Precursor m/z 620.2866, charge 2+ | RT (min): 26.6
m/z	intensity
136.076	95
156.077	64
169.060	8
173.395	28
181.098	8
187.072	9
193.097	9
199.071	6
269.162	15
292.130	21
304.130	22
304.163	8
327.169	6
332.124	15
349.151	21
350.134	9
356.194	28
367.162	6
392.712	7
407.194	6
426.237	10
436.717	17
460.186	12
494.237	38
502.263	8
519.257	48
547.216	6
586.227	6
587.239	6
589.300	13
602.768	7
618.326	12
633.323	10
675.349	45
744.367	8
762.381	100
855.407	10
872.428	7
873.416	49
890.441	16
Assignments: 136.076 -> Imm-Y, 156.077 -> y1+, 169.060 -> b2-H2O+, 187.072 -> b2+, 269.162 -> y2+, 292.130 -> int. YQ, 332.124 -> b3-H2O+, 349.151 -> int. GYQ, 350.134 -> b3+, 356.194 -> y3+, 407.194 -> int. SGVY, 436.717 -> y8-H2O++, 460.186 -> b4-H2O+, 519.257 -> y4+, 547.216 -> b5-H2O+, 618.326 -> y5+, 675.349 -> y6+, 744.367 -> y7-H2O+, 762.381 -> y7+, 872.428 -> y8-H2O+, 873.416 -> y8-NH3+, 890.441 -> y8+
Peptide candidates:
- EGYQSGVYSIH, 0.99
PTMs: none
Chemical formula: C55H78N14O19
Theoretical neutral mass: 1238.5568 Da
Bond coverage: 9 of 10
Protein match: Long-chain-fatty-acid--CoA ligase (FEAC_23600, A0A0D8FRX7)
Precursor neutral mass: 1238.559 Da
Residues whose order the peaks leave open: E1-G2

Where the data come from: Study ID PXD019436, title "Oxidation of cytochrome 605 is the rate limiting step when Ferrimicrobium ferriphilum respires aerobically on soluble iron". This sample is of Ferrimicrobium acidiphilum DSM 19497 origin. Conditions of this sample: run type: fraction series; strain: DSM 19497; material: cells; fraction: basic reverse phase fraction 05. Protein digestion was performed with trypsin. Acquisition details: instrument Orbitrap Fusion, fragmentation HCD.